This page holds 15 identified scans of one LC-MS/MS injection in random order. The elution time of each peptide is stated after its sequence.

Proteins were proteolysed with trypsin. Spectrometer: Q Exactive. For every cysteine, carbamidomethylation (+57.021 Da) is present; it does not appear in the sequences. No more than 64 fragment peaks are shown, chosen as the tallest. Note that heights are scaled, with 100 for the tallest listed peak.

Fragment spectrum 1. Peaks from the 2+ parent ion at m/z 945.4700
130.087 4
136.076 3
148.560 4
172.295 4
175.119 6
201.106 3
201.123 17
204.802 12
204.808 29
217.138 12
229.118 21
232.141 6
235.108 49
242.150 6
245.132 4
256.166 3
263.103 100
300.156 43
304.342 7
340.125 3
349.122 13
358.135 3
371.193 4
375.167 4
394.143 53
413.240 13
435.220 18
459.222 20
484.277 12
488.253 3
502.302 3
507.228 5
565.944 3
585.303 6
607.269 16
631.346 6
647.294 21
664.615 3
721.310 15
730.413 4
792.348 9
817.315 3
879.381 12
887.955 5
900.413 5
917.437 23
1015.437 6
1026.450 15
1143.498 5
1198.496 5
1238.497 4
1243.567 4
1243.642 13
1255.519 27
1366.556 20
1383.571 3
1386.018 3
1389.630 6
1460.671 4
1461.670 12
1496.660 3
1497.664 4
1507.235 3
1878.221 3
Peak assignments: 175.119 [y1], 201.123 [a2], 229.118 [b2], 232.141 [y2], 256.166 [internal ALA], 300.156 [b3], 358.135 [internal QDN], 413.240 [b4], 459.222 [y8++], 484.277 [b5], 631.346 [b6], 647.294 [y6], 730.413 [b7], 887.955 [y16++], 900.413 [y8-NH3], 917.437 [y8], 1015.437 [y9-NH3], 1143.498 [y10-NH3], 1243.642 [b11], 1389.630 [y12-NH3], 1460.671 [y13-NH3]
Best hit: DIALAFVQDNRPASCGR
Confidence in the match: secure, 99%
Close rivals: n/a
Eluted at 66.4 min

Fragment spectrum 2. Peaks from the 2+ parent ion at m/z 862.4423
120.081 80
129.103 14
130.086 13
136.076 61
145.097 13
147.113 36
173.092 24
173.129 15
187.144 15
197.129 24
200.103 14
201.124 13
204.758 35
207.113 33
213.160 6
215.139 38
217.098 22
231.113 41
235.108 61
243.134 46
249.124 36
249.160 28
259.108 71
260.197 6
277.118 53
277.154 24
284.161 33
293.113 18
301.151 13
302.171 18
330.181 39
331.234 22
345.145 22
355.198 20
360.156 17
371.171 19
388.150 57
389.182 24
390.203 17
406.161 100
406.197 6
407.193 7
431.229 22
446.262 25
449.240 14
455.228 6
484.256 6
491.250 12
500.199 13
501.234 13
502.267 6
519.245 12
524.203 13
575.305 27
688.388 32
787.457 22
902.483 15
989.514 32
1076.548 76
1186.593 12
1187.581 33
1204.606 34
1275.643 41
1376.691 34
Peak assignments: 120.081 [imm. F], 129.103 [y1-H2O], 130.086 [y1-NH3], 145.097 [internal TA-CO], 147.113 [y1], 173.092 [internal TA], 173.129 [internal SI-CO], 187.144 [internal IT-CO], 197.129 [internal IT-H2O], 200.103 [internal AQ], 201.124 [internal SI], 207.113 [a2], 213.160 [internal VL], 215.139 [internal IT], 217.098 [b2-H2O], 235.108 [b2], 243.134 [internal LE], 260.197 [y2], 284.161 [internal SIT-H2O], 301.151 [internal TAQ], 302.171 [internal SIT], 330.181 [b3-H2O], 331.234 [y3], 431.229 [b4-H2O], 446.262 [y4], 449.240 [b4], 502.267 [b5-H2O], 575.305 [y5], 688.388 [y6], 787.457 [y7], 902.483 [y8], 989.514 [y9], 1076.548 [y10], 1186.593 [y11-H2O], 1187.581 [y11-NH3], 1204.606 [y11], 1275.643 [y12], 1376.691 [y13]
Best hit: FSITAQSSDVLEDAIK
Confidence in the match: secure, 99%
Close rivals: n/a
Eluted at 81.4 min

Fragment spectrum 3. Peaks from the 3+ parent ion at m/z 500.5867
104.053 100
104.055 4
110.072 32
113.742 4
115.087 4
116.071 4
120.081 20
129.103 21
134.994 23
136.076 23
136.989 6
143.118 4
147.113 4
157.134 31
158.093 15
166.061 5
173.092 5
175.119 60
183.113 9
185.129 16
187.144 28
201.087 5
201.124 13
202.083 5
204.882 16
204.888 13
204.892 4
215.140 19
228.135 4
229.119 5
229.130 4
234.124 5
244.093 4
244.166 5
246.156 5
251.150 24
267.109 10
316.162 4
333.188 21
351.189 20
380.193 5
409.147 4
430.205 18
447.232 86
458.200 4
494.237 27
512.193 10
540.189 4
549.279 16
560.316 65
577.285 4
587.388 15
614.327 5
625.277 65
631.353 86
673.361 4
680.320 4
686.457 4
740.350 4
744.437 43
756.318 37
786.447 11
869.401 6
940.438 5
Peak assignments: 104.053 [imm. M], 110.072 [imm. H], 157.134 [internal LA-CO], 158.093 [y1-NH3], 175.119 [y1], 185.129 [internal LA], 202.083 [internal NS], 228.135 [internal LN], 229.130 [y2-NH3], 244.093 [internal EN], 246.156 [y2], 251.150 [b2], 267.109 [internal HE], 316.162 [y3-NH3], 333.188 [y3], 380.193 [b3], 430.205 [y4-NH3], 447.232 [y4], 494.237 [b4], 512.193 [internal HENM], 560.316 [y5], 614.327 [y6-NH3], 625.277 [b5], 631.353 [y6], 744.437 [y7], 756.318 [b6], 869.401 [b7], 940.438 [b8]
Best hit: IHENMMLALNSAR
Confidence in the match: secure, 99%
Close rivals: n/a
Eluted at 59.5 min

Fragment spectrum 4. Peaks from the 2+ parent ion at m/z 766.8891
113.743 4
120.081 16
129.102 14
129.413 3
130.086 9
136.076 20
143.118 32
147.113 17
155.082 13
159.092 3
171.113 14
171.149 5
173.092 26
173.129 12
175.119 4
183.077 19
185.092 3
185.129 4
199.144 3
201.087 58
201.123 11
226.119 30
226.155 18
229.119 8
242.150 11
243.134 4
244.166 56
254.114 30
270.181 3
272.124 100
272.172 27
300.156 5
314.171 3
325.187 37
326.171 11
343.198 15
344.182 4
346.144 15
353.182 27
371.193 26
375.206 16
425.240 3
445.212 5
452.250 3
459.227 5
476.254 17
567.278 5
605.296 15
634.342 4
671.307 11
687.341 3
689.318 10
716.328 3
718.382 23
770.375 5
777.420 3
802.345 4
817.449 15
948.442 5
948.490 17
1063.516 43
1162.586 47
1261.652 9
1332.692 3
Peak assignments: 129.102 [y1-H2O], 130.086 [y1-NH3], 143.118 [internal AV-CO], 147.113 [y1], 171.113 [internal AV], 171.149 [internal VV-CO], 173.092 [a2], 183.077 [b2-H2O], 199.144 [internal VV], 201.087 [b2], 226.155 [y2-H2O], 242.150 [internal AAV], 243.134 [internal LE], 244.166 [y2], 254.114 [b3-H2O], 270.181 [internal AVV], 272.124 [b3], 314.171 [internal VVD], 326.171 [internal LET-H2O], 343.198 [a4], 344.182 [internal LET], 346.144 [internal VDM], 353.182 [b4-H2O], 371.193 [b4], 375.206 [y3], 445.212 [internal VVDM], 452.250 [b5-H2O], 459.227 [y4-NH3], 476.254 [y4], 567.278 [b6-H2O], 605.296 [y5], 716.328 [b7], 718.382 [y6], 817.449 [y7], 948.490 [y8], 1063.516 [y9], 1162.586 [y10], 1261.652 [y11], 1332.692 [y12]
Best hit: EAAVVDMVLETMPK
Confidence in the match: secure, 99%
Close rivals: n/a
Eluted at 96.4 min

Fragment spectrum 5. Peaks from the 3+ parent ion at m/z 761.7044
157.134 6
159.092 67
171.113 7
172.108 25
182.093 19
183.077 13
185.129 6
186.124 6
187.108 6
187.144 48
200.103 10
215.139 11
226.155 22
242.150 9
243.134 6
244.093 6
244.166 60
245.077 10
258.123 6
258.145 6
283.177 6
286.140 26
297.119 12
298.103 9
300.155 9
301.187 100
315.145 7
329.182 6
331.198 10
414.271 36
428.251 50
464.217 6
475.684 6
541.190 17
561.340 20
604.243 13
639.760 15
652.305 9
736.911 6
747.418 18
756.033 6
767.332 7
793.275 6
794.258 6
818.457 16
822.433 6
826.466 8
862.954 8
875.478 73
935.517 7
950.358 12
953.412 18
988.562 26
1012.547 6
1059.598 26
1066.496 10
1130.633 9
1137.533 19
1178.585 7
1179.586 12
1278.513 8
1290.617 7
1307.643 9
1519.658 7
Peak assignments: 157.134 [internal AL-CO], 159.092 [imm. W], 171.113 [internal LG], 172.108 [a2], 182.093 [b2-H2O], 183.077 [b2-NH3], 185.129 [internal AL], 200.103 [b2], 226.155 [y2-H2O], 242.150 [internal ALG], 244.166 [y2], 245.077 [internal DE], 258.123 [internal WA], 283.177 [y3-H2O], 297.119 [b3-H2O], 298.103 [b3-NH3], 301.187 [y3], 315.145 [internal GAW], 414.271 [y4], 475.684 [b8-NH3++], 541.190 [b5-H2O], 561.340 [y5], 604.243 [b10-NH3++], 639.760 [b11-NH3++], 736.911 [y13++], 747.418 [y6], 756.033 [precursor-NH3+++], 793.275 [b7-H2O], 794.258 [b7-NH3], 818.457 [y7], 862.954 [y15++], 875.478 [y8], 950.358 [b8-NH3], 988.562 [y9], 1059.598 [y10], 1130.633 [y11], 1278.513 [b11-NH3], 1519.658 [b14-NH3]
Best hit: QADEDHDRWAALGAWFLGPK
Confidence in the match: secure, 99%
Close rivals: n/a
Eluted at 93.8 min

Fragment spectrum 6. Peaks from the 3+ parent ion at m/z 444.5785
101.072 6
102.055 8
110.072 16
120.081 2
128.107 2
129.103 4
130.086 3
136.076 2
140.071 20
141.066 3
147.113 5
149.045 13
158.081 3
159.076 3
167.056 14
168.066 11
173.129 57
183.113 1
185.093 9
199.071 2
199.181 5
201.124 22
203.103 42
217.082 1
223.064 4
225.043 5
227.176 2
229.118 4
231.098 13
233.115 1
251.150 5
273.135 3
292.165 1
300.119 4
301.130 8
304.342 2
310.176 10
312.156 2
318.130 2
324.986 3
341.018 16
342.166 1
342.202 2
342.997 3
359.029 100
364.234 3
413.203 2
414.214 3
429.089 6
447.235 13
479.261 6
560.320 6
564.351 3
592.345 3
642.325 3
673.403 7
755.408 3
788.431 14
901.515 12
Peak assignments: 102.055 [imm. E], 110.072 [imm. H], 129.103 [y1-H2O], 130.086 [y1-NH3], 136.076 [imm. Y], 147.113 [y1], 203.103 [a2], 231.098 [b2], 292.165 [y2-H2O], 300.119 [b3-H2O], 310.176 [y2], 318.130 [b3], 342.202 [internal LLD], 364.234 [internal LLH], 413.203 [b4-H2O], 414.214 [internal LHY], 447.235 [y3], 479.261 [internal DLLH], 560.320 [y4], 673.403 [y5], 788.431 [y6], 901.515 [y7]
Best hit: TESLLDLLHYK
Confidence in the match: secure, 99%
Close rivals: n/a
Eluted at 86.9 min

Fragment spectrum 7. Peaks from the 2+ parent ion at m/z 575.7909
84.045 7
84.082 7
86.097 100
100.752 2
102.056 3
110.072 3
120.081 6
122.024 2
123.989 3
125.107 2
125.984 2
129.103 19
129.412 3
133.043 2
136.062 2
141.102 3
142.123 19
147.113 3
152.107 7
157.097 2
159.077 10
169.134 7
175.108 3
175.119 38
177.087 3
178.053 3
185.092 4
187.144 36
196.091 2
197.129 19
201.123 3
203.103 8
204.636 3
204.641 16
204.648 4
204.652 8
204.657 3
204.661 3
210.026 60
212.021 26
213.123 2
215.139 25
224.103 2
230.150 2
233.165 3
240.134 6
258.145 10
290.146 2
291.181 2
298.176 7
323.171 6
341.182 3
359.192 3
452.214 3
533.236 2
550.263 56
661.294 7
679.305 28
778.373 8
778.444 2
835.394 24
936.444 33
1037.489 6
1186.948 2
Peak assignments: 84.045 [imm. E-H2O], 86.097 [imm. L/I], 102.056 [imm. E], 129.103 [internal GV-CO], 157.097 [internal GV], 159.077 [internal TG], 175.108 [internal TT-CO], 175.119 [y1], 185.092 [internal TT-H2O], 187.144 [a2], 197.129 [b2-H2O], 203.103 [internal TT], 215.139 [b2], 240.134 [internal TGV-H2O], 258.145 [internal TGV], 290.146 [y2], 298.176 [b3-H2O], 359.192 [internal TTGV], 533.236 [y4-NH3], 550.263 [y4], 661.294 [y5-H2O], 679.305 [y5], 778.373 [y6], 835.394 [y7], 936.444 [y8], 1037.489 [y9]
Best hit: ITTGVEPYDR
Confidence in the match: secure, 99%
Close rivals: n/a
Eluted at 40.9 min

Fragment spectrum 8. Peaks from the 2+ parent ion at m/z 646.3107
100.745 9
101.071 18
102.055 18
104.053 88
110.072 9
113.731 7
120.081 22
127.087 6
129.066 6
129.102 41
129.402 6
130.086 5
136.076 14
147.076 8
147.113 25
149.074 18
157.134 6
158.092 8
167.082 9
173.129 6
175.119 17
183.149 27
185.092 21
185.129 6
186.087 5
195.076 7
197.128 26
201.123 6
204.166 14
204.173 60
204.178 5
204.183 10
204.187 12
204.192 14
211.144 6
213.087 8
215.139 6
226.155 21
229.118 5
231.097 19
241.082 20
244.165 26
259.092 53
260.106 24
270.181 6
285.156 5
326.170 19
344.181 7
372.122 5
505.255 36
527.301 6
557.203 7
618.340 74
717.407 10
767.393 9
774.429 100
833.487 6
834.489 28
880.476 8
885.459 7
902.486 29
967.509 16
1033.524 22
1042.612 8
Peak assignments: 101.071 [imm. Q], 102.055 [a1], 104.053 [imm. M], 157.134 [internal LA-CO], 158.092 [y1-NH3], 175.119 [y1], 185.129 [internal LA], 186.087 [internal QG], 231.097 [a2], 241.082 [b2-H2O], 259.092 [b2], 260.106 [internal MQ], 270.181 [internal GVL], 285.156 [internal QGV], 372.122 [b3-H2O], 505.255 [y4], 557.203 [b5-H2O], 618.340 [y5], 717.407 [y6], 774.429 [y7], 885.459 [y8-NH3], 902.486 [y8], 1033.524 [y9]
Best hit: EEMQGVLAQMR
Confidence in the match: secure, 99%
Close rivals: n/a
Eluted at 63.1 min

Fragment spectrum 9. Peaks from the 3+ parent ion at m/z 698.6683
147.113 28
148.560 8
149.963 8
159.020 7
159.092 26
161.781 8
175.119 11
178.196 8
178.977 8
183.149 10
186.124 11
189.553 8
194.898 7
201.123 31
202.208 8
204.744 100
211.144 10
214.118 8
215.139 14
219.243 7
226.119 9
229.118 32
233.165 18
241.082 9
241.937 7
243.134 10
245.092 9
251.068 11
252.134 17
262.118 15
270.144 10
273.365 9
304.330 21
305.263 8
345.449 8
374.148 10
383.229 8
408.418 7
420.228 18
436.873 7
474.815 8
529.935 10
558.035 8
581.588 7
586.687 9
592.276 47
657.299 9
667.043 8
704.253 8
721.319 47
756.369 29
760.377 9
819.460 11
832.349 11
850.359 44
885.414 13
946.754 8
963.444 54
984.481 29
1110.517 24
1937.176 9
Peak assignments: 147.113 [y1], 201.123 [a2], 229.118 [b2], 252.134 [internal PAT-H2O], 270.144 [internal PAT], 374.148 [internal CNV], 383.229 [internal PATL], 420.228 [y3], 592.276 [y5], 657.299 [internal PATLCN], 721.319 [y6], 832.349 [y7-H2O], 850.359 [y7], 885.414 [b8], 963.444 [y8], 984.481 [b9], 1110.517 [y9]
Best hit: IDPATLCNVFIEEGDCIK
Confidence in the match: secure, 99%
Close rivals: n/a
Eluted at 91.2 min

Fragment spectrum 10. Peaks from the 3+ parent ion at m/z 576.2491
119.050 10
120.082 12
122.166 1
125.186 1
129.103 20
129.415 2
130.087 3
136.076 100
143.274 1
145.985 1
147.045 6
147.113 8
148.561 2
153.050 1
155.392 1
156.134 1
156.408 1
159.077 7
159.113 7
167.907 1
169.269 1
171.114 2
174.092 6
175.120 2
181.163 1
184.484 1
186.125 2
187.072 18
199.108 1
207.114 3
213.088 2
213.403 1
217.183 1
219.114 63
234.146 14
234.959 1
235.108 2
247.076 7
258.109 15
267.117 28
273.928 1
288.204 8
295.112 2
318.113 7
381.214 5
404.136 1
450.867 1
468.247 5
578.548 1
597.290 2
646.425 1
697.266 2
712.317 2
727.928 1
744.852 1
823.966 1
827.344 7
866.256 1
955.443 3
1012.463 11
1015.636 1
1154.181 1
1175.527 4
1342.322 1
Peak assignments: 120.082 [imm. F], 129.103 [y1-H2O], 130.087 [y1-NH3], 136.076 [imm. Y], 147.113 [y1], 159.077 [internal DA-CO], 186.125 [internal GK], 187.072 [internal DA], 207.114 [internal AY-CO], 234.146 [y2], 235.108 [internal AY], 247.076 [internal MD], 258.109 [internal DAA], 267.117 [a2], 295.112 [b2], 318.113 [internal MDA], 381.214 [y3], 468.247 [y4], 597.290 [y5], 697.266 [b6-H2O], 712.317 [y6], 827.344 [y7], 955.443 [y8], 1012.463 [y9], 1175.527 [y10]
Best hit: YMDAAYGKDDESFSK
Confidence in the match: secure, 99%
Close rivals: n/a
Eluted at 45.6 min

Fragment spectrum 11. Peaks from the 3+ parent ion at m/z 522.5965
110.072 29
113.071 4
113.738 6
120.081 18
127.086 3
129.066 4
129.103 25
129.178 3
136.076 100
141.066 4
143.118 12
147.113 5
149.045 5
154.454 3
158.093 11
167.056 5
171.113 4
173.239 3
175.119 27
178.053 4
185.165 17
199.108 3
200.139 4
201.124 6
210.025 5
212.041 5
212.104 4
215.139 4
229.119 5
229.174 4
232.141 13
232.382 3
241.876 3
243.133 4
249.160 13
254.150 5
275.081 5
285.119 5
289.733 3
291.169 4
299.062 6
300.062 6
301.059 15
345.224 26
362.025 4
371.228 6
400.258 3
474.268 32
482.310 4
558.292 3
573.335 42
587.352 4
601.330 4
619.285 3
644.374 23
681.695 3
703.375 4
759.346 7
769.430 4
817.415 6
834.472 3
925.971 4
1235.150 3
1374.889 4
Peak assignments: 136.076 [imm. Y], 143.118 [internal AV-CO], 158.093 [y1-NH3], 171.113 [internal AV], 175.119 [y1], 201.124 [internal VE-CO], 215.139 [internal IE-CO], 229.119 [internal VE], 232.141 [y2], 243.133 [internal IE], 275.081 [internal NC], 345.224 [y3], 371.228 [b3], 474.268 [y4], 573.335 [y5], 644.374 [y6], 759.346 [b6]
Best hit: KIENCNYAVEIGR
Confidence in the match: secure, 99%
Close rivals: n/a
Eluted at 47.5 min

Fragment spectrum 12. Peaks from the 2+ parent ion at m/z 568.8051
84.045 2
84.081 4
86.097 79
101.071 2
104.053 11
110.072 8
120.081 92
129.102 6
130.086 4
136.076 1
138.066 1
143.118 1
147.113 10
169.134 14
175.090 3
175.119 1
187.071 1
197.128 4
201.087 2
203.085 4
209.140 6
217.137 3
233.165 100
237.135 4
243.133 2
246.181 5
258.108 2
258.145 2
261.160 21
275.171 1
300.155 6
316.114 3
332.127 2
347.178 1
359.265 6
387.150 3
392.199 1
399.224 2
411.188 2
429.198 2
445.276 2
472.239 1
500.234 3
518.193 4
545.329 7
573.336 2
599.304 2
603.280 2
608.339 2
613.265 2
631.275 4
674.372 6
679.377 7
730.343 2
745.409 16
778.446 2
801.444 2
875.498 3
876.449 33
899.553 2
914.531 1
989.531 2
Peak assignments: 84.045 [imm. E-H2O], 84.081 [imm. K-NH3], 86.097 [imm. L/I], 104.053 [imm. M], 120.081 [imm. F], 129.102 [y1-H2O], 130.086 [y1-NH3], 147.113 [y1], 175.090 [internal MA-CO], 187.071 [internal EG], 201.087 [internal AE], 203.085 [internal MA], 233.165 [a2], 243.133 [internal EL], 246.181 [y2], 258.108 [internal AEG], 261.160 [b2], 300.155 [internal GEL], 316.114 [internal EGE], 332.127 [internal MAE], 359.265 [y3], 387.150 [internal AEGE], 392.199 [b3], 399.224 [internal GELV], 429.198 [internal EGEL], 545.329 [y5], 674.372 [y6], 745.409 [y7], 876.449 [y8], 989.531 [y9]
Best hit: FIMAEGELVK
Confidence in the match: secure, 99%
Close rivals: n/a
Eluted at 65.4 min

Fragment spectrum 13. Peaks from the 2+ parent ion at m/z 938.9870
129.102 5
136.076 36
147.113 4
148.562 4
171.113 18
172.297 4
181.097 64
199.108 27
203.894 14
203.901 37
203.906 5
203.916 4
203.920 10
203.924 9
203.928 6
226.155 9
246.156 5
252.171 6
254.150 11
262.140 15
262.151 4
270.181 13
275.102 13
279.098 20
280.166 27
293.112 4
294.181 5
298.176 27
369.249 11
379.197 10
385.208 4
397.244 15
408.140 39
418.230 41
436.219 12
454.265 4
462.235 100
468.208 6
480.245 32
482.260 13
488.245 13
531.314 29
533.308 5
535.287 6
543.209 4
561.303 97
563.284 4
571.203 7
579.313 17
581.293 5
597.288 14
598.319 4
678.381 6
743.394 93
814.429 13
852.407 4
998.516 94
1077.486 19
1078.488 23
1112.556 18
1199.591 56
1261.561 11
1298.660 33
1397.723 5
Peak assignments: 129.102 [y1-H2O], 147.113 [y1], 171.113 [internal GI], 181.097 [internal PT-H2O], 199.108 [internal PT], 254.150 [a3], 262.140 [y2], 270.181 [internal IGV], 280.166 [internal PTV-H2O], 298.176 [internal PTV], 379.197 [b4], 385.208 [internal DIGV], 397.244 [internal PTVV], 418.230 [y4], 462.235 [b5-H2O], 468.208 [internal PSAPD], 480.245 [b5], 482.260 [internal PDIGV], 531.314 [y5], 561.303 [b6-H2O], 579.313 [b6], 581.293 [internal PSAPDI], 597.288 [internal PDIGVD], 598.319 [internal PTVVSN], 678.381 [b7], 743.394 [y7], 814.429 [y8], 998.516 [y10], 1112.556 [y11], 1199.591 [y12], 1298.660 [y13], 1397.723 [y14]
Best hit: [Gln->pyro-Glu]-QGIPTVVSNPSAPDIGVDK
Confidence in the match: secure, 99%
Close rivals: n/a
Eluted at 74.4 min

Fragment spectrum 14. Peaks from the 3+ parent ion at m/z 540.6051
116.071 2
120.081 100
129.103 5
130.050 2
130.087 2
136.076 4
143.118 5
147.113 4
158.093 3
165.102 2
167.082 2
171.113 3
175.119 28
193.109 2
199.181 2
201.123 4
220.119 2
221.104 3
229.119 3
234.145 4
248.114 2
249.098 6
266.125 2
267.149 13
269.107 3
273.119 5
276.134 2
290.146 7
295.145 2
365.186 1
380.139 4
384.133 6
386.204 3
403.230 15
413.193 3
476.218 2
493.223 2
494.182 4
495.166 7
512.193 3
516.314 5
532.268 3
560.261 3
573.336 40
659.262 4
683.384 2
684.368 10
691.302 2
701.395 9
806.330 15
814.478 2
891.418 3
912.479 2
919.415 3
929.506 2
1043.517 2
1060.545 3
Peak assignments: 120.081 [imm. F], 143.118 [internal GL-CO], 158.093 [y1-NH3], 171.113 [internal GL], 175.119 [y1], 201.123 [internal DI-CO], 229.119 [internal DI], 266.125 [internal QH], 267.149 [a2], 269.107 [internal HM], 273.119 [y2-NH3], 276.134 [internal FQ], 290.146 [y2], 295.145 [b2], 384.133 [internal HMD], 386.204 [y3-NH3], 403.230 [y3], 413.193 [internal FQH], 512.193 [internal QHMD], 516.314 [y4], 532.268 [a4], 560.261 [b4], 573.336 [y5], 683.384 [y6-H2O], 684.368 [y6-NH3], 691.302 [b5], 701.395 [y6], 806.330 [b6], 814.478 [y7], 891.418 [a7], 912.479 [y8-NH3], 919.415 [b7], 929.506 [y8], 1043.517 [y9-NH3], 1060.545 [y9]
Best hit: FFQHMDIQGLLDR
Confidence in the match: secure, 99%
Close rivals: n/a
Eluted at 82.4 min

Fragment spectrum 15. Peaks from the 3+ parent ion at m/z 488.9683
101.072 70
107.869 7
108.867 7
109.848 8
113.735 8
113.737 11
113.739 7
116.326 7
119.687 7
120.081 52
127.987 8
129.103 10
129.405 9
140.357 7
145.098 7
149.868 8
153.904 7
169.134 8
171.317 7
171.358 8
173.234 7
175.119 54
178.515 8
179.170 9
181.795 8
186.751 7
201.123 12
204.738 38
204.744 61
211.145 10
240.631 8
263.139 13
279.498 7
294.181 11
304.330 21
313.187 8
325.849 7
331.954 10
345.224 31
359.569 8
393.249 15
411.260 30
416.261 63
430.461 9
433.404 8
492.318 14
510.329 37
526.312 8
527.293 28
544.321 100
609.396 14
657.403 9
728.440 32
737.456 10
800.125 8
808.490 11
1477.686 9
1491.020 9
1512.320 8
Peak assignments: 101.072 [imm. Q], 169.134 [a2], 175.119 [y1], 201.123 [internal TV], 211.145 [internal PI], 313.187 [internal QAL], 345.224 [y3], 393.249 [b4-H2O], 411.260 [b4], 416.261 [y4], 492.318 [b5-H2O], 510.329 [b5], 527.293 [y5-NH3], 544.321 [y5], 609.396 [b6], 657.403 [y6], 728.440 [y7], 737.456 [b7], 808.490 [b8]
Best hit: VPITVVQALQAAVR
Confidence in the match: secure, 99%
Close rivals: n/a
Eluted at 92.8 min